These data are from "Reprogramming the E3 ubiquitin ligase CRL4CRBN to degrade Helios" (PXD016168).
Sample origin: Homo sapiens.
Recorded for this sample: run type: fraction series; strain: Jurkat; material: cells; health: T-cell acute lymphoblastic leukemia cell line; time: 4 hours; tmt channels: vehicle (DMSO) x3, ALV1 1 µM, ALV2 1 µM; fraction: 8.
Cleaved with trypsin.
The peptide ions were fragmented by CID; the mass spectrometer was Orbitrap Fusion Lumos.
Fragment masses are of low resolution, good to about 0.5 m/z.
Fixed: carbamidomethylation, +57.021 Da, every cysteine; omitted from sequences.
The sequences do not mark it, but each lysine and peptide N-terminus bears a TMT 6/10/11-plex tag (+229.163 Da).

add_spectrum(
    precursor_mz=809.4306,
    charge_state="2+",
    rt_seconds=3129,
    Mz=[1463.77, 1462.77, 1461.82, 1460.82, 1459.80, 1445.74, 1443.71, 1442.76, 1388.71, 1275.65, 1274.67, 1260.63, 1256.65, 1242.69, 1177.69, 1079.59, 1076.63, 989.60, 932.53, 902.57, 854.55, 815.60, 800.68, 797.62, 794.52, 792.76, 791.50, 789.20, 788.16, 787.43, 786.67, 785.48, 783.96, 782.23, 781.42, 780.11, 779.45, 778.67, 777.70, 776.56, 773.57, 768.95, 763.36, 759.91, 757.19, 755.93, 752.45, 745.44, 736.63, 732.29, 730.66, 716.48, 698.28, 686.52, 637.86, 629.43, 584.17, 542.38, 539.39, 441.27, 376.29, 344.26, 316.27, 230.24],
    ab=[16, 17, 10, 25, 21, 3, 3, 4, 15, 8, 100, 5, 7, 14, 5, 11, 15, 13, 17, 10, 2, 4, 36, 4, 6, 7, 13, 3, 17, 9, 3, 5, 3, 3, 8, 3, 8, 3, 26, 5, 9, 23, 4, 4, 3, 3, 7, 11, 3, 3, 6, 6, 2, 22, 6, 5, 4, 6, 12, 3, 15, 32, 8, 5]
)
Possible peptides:
1) NPTSSSEFYK - secure
Modifications: only the fixed ones; Monoisotopic mass: 1616.8452 Da; Cleavages seen: 9 of 9; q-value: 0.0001; Protein's organism: Homo sapiens
Ion assignments: 1274.67 [y9], 800.68 [parent-18^2], 344.26 [b1], 686.52 [y3], 932.53 [b7], 376.29 [y1], 1076.63 [y7], 1242.69 [b9], 989.60 [y6], 539.39 [y2], 1079.59 [b8], 902.57 [y5], 1275.65 [y9 M+1], 316.27 [a1], 1256.65 [y9-18], 716.48 [b5], 637.86 [y9^2], 542.38 [b3], 1177.69 [y8], 785.48 [b6-18], 629.43 [b4], 815.60 [y4], 786.67 [b6-18 M+1], 441.27 [b2]